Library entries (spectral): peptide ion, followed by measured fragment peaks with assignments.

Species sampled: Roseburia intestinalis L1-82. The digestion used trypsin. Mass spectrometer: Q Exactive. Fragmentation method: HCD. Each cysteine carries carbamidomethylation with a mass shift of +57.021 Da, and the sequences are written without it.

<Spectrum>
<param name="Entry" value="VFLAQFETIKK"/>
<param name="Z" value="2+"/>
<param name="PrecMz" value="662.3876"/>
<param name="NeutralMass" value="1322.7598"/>
<peaks>
<Peak Mz="1077.630" int="12" ion="y9"/>
<Peak Mz="1075.562" int="10"/>
<Peak Mz="1074.559" int="6"/>
<Peak Mz="964.546" int="18" ion="y8"/>
<Peak Mz="946.522" int="6"/>
<Peak Mz="945.514" int="4"/>
<Peak Mz="944.513" int="2"/>
<Peak Mz="893.511" int="6" ion="y7"/>
<Peak Mz="816.472" int="6"/>
<Peak Mz="815.468" int="4"/>
<Peak Mz="772.394" int="2"/>
<Peak Mz="765.449" int="7" ion="y6"/>
<Peak Mz="745.437" int="7"/>
<Peak Mz="744.432" int="4"/>
<Peak Mz="672.339" int="3"/>
<Peak Mz="588.342" int="5"/>
<Peak Mz="539.319" int="3" ion="y9²⁺"/>
<Peak Mz="489.339" int="5" ion="y4"/>
<Peak Mz="482.776" int="3" ion="y8²⁺"/>
<Peak Mz="459.226" int="2"/>
<Peak Mz="440.215" int="2"/>
<Peak Mz="438.747" int="2" ion="y7-NH3²⁺"/>
<Peak Mz="378.166" int="4" ion="internal FET"/>
<Peak Mz="360.228" int="7" ion="b3"/>
<Peak Mz="357.250" int="4"/>
<Peak Mz="322.187" int="3"/>
<Peak Mz="313.187" int="2" ion="internal LAQ"/>
<Peak Mz="312.119" int="3"/>
<Peak Mz="277.118" int="9" ion="internal FE"/>
<Peak Mz="275.207" int="6" ion="y2"/>
<Peak Mz="261.160" int="4" ion="internal FL"/>
<Peak Mz="259.092" int="5"/>
<Peak Mz="249.123" int="6" ion="internal FE-CO"/>
<Peak Mz="247.144" int="60" ion="b2"/>
<Peak Mz="244.165" int="22"/>
<Peak Mz="240.134" int="2"/>
<Peak Mz="233.164" int="5" ion="internal FL-CO"/>
<Peak Mz="231.097" int="6" ion="internal ET"/>
<Peak Mz="226.155" int="4"/>
<Peak Mz="219.149" int="81" ion="a2"/>
<Peak Mz="215.139" int="3" ion="internal TI"/>
<Peak Mz="213.087" int="3" ion="internal ET-H2O"/>
<Peak Mz="201.123" int="5"/>
<Peak Mz="200.139" int="3"/>
<Peak Mz="200.103" int="3" ion="internal AQ"/>
<Peak Mz="187.144" int="4" ion="internal TI-CO"/>
<Peak Mz="185.128" int="4" ion="internal LA"/>
<Peak Mz="183.149" int="2"/>
<Peak Mz="175.119" int="5"/>
<Peak Mz="173.128" int="4"/>
<Peak Mz="159.091" int="4"/>
<Peak Mz="157.134" int="3" ion="internal LA-CO"/>
<Peak Mz="147.113" int="12" ion="y1"/>
<Peak Mz="143.118" int="3"/>
<Peak Mz="136.076" int="10"/>
<Peak Mz="130.086" int="6" ion="y1-NH3"/>
<Peak Mz="129.102" int="31" ion="y1-H2O"/>
<Peak Mz="129.066" int="3"/>
<Peak Mz="120.081" int="100" ion="imm F"/>
<Peak Mz="110.072" int="7"/>
<Peak Mz="103.055" int="3"/>
<Peak Mz="102.055" int="6" ion="imm E"/>
<Peak Mz="101.071" int="8" ion="imm Q"/>
<Peak Mz="92.138" int="5"/>
</peaks>
</Spectrum>
Estimated confidence: almost certain

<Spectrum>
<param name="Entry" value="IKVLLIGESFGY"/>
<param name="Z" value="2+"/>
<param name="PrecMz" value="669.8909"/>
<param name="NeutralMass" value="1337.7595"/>
<peaks>
<Peak Mz="953.603" int="4" ion="b9"/>
<Peak Mz="949.498" int="12"/>
<Peak Mz="878.460" int="14"/>
<Peak Mz="731.393" int="4"/>
<Peak Mz="680.506" int="10" ion="b6"/>
<Peak Mz="595.417" int="5"/>
<Peak Mz="567.422" int="14" ion="b5"/>
<Peak Mz="539.426" int="4" ion="a5"/>
<Peak Mz="482.333" int="11"/>
<Peak Mz="454.338" int="13" ion="b4"/>
<Peak Mz="439.328" int="5" ion="internal VLLI"/>
<Peak Mz="403.161" int="6"/>
<Peak Mz="391.176" int="4"/>
<Peak Mz="389.239" int="5"/>
<Peak Mz="386.171" int="8" ion="y3"/>
<Peak Mz="375.166" int="5"/>
<Peak Mz="369.249" int="13"/>
<Peak Mz="341.254" int="11" ion="b3"/>
<Peak Mz="326.243" int="12" ion="internal VLL"/>
<Peak Mz="292.129" int="5" ion="internal SFG"/>
<Peak Mz="274.103" int="10" ion="internal GES"/>
<Peak Mz="270.181" int="7"/>
<Peak Mz="258.144" int="5"/>
<Peak Mz="258.123" int="5"/>
<Peak Mz="256.165" int="6"/>
<Peak Mz="256.092" int="8" ion="internal GES-H2O"/>
<Peak Mz="244.093" int="4"/>
<Peak Mz="242.186" int="11" ion="b2"/>
<Peak Mz="239.102" int="48" ion="y2"/>
<Peak Mz="235.107" int="12"/>
<Peak Mz="230.128" int="4"/>
<Peak Mz="227.175" int="8"/>
<Peak Mz="213.159" int="10"/>
<Peak Mz="207.113" int="19"/>
<Peak Mz="205.097" int="13"/>
<Peak Mz="201.123" int="5"/>
<Peak Mz="199.180" int="7"/>
<Peak Mz="197.165" int="5"/>
<Peak Mz="193.097" int="26"/>
<Peak Mz="187.086" int="4"/>
<Peak Mz="187.071" int="10"/>
<Peak Mz="185.165" int="5"/>
<Peak Mz="182.081" int="59" ion="y1"/>
<Peak Mz="177.102" int="18"/>
<Peak Mz="175.119" int="6"/>
<Peak Mz="171.113" int="7"/>
<Peak Mz="170.060" int="5"/>
<Peak Mz="165.054" int="21"/>
<Peak Mz="159.092" int="69"/>
<Peak Mz="159.077" int="4"/>
<Peak Mz="157.133" int="4"/>
<Peak Mz="147.113" int="9"/>
<Peak Mz="143.118" int="9"/>
<Peak Mz="136.076" int="56" ion="imm Y"/>
<Peak Mz="132.081" int="4"/>
<Peak Mz="130.086" int="5"/>
<Peak Mz="130.065" int="10"/>
<Peak Mz="129.102" int="45"/>
<Peak Mz="120.081" int="100" ion="imm F"/>
<Peak Mz="119.049" int="4"/>
<Peak Mz="110.071" int="8"/>
<Peak Mz="103.055" int="4"/>
<Peak Mz="102.055" int="9" ion="imm E"/>
<Peak Mz="101.071" int="6"/>
</peaks>
</Spectrum>
Estimated confidence: almost certain

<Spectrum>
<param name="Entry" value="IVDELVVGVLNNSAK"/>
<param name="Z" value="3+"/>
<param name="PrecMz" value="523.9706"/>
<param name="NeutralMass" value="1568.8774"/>
<peaks>
<Peak Mz="901.510" int="26" ion="y9"/>
<Peak Mz="825.466" int="5" ion="b8"/>
<Peak Mz="802.442" int="92" ion="y8"/>
<Peak Mz="785.415" int="3" ion="y8-NH3"/>
<Peak Mz="745.421" int="12" ion="y7"/>
<Peak Mz="669.380" int="15" ion="b6"/>
<Peak Mz="646.352" int="100" ion="y6"/>
<Peak Mz="629.329" int="7" ion="y6-NH3"/>
<Peak Mz="627.383" int="8"/>
<Peak Mz="613.319" int="7"/>
<Peak Mz="570.314" int="31" ion="b5"/>
<Peak Mz="556.299" int="20"/>
<Peak Mz="542.320" int="13" ion="a5"/>
<Peak Mz="533.268" int="64" ion="y5"/>
<Peak Mz="533.229" int="3"/>
<Peak Mz="528.303" int="4"/>
<Peak Mz="516.242" int="15" ion="y5-NH3"/>
<Peak Mz="514.299" int="18"/>
<Peak Mz="511.278" int="6"/>
<Peak Mz="471.245" int="15"/>
<Peak Mz="457.230" int="75" ion="b4"/>
<Peak Mz="439.218" int="6" ion="b4-H2O"/>
<Peak Mz="429.235" int="18" ion="a4"/>
<Peak Mz="429.209" int="5" ion="internal LNNS"/>
<Peak Mz="420.993" int="11"/>
<Peak Mz="419.225" int="22" ion="y4"/>
<Peak Mz="385.255" int="6"/>
<Peak Mz="358.161" int="67" ion="internal DEL"/>
<Peak Mz="344.146" int="23" ion="internal VDE"/>
<Peak Mz="342.202" int="11" ion="internal ELV"/>
<Peak Mz="340.149" int="3" ion="internal DEL-H2O"/>
<Peak Mz="330.166" int="6"/>
<Peak Mz="328.186" int="18" ion="b3"/>
<Peak Mz="316.125" int="5" ion="internal NNS"/>
<Peak Mz="305.182" int="22" ion="y3"/>
<Peak Mz="301.059" int="6"/>
<Peak Mz="298.115" int="10" ion="internal NNS-H2O"/>
<Peak Mz="293.113" int="4"/>
<Peak Mz="272.172" int="11"/>
<Peak Mz="256.165" int="6" ion="internal VVG"/>
<Peak Mz="255.145" int="7"/>
<Peak Mz="245.077" int="45" ion="internal DE"/>
<Peak Mz="243.134" int="25" ion="internal EL"/>
<Peak Mz="229.093" int="12" ion="internal NN"/>
<Peak Mz="228.134" int="8" ion="internal LN"/>
<Peak Mz="218.150" int="11" ion="y2"/>
<Peak Mz="217.082" int="8" ion="internal DE-CO"/>
<Peak Mz="215.139" int="18" ion="internal EL-CO"/>
<Peak Mz="215.103" int="13" ion="internal VD"/>
<Peak Mz="213.160" int="31" ion="b2"/>
<Peak Mz="201.123" int="7" ion="y2-NH3"/>
<Peak Mz="199.180" int="6"/>
<Peak Mz="199.144" int="8" ion="internal VV"/>
<Peak Mz="187.108" int="8" ion="internal VD-CO"/>
<Peak Mz="185.165" int="47" ion="a2"/>
<Peak Mz="183.113" int="8"/>
<Peak Mz="175.119" int="8"/>
<Peak Mz="171.149" int="4" ion="internal VV-CO"/>
<Peak Mz="157.097" int="15" ion="internal VG"/>
<Peak Mz="147.113" int="14" ion="y1"/>
<Peak Mz="136.076" int="23"/>
<Peak Mz="130.086" int="8" ion="y1-NH3"/>
<Peak Mz="129.102" int="49" ion="y1-H2O"/>
<Peak Mz="120.081" int="31"/>
</peaks>
</Spectrum>
Estimated confidence: almost certain